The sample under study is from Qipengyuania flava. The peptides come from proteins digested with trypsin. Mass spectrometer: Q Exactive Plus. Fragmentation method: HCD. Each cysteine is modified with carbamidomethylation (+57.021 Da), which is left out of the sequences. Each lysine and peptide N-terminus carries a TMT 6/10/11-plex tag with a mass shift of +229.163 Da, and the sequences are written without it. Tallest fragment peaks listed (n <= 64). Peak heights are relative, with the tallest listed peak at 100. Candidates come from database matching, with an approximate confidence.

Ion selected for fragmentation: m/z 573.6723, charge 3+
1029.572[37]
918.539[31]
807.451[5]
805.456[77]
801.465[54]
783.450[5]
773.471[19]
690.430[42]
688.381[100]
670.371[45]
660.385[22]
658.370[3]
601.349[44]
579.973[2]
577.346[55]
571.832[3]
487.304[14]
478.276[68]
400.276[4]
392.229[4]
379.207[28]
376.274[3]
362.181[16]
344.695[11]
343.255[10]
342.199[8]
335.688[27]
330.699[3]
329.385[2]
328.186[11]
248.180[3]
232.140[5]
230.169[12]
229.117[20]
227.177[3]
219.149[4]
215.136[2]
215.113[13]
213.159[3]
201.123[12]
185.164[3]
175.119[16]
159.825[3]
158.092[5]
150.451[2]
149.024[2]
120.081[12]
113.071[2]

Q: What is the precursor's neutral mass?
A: 1717.995 Da, from (m/z − 1.00728) × 3.

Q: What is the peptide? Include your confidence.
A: LGSNSLIDLVVFGR
Probability: 99%

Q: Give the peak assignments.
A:
| m/z | ion |
|---|---|
| 175.119 | y1 |
| 232.140 | y2 |
| 379.207 | y3 |
| 478.276 | y4 |
| 577.346 | y5 |
| 690.430 | y6 |
| 805.456 | y7 |
| 918.539 | y8 |
| 343.255 | b1 |
| 400.276 | b2 |
| 487.304 | b3 |
| 601.349 | b4 |
| 688.381 | b5 |
| 801.465 | b6 |
| 1029.572 | b8 |
| 158.092 | y1-NH3 |
| 215.113 | y2-NH3 |
| 362.181 | y3-NH3 |
| 670.371 | b5-H2O |
| 783.450 | b6-H2O |
| 660.385 | a5 |
| 773.471 | a6 |
| 185.164 | internal LV-CO |
| 201.123 | internal SL |
| 213.159 | internal LV |
| 227.177 | internal LI |
| 229.117 | internal ID |
| 328.186 | internal DLV |
| 342.199 | internal LID |
| 120.081 | imm F |
| 230.169 | cleaved tag |

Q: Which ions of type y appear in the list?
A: y1, y2, y3, y4, y5, y6, y7 and y8.